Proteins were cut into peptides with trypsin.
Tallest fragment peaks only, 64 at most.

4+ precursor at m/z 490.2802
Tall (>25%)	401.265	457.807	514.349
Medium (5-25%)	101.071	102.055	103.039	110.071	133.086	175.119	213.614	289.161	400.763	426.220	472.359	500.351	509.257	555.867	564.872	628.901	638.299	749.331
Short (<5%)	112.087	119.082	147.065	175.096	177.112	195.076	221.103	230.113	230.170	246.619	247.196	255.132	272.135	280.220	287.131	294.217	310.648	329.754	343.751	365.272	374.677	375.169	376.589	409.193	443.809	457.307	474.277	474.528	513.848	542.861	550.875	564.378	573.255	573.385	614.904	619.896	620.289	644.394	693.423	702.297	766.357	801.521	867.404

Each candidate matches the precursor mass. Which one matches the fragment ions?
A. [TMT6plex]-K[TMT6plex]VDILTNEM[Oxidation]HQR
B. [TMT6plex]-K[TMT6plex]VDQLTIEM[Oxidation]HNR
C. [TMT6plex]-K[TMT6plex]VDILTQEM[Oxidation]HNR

It's C: [TMT6plex]-K[TMT6plex]VDILTQEM[Oxidation]HNR. b and y ions with a match: 8 for A, 13 for B and 16 for C.

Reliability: 99%
Peak labels: 101.071 immonium Q; 102.055 immonium E; 110.071 immonium H; 112.087 immonium R-NH3; 175.119 y1; 213.614 y3++; 230.113 TQ internal; 230.170 whole tag; 255.132 y4-CH4SO++; 272.135 y2-NH3; 287.131 y4++; 289.161 y2; 294.217 b1++; 343.751 b2++; 401.265 b3++; 409.193 y3-NH3; 426.220 y3; 457.807 b4++; 474.277 precursor-CH4SO++++; 474.528 precursor-CH4SO++++ M+1; 509.257 y4-CH4SO; 514.349 b5++; 555.867 b6-H2O++; 564.872 b6++; 573.255 y4; 619.896 b7-H2O++; 628.901 b7++; 638.299 y5-CH4SO; 693.423 b8++; 702.297 y5; 766.357 y6-CH4SO; 801.521 b3; 867.404 y7-CH4SO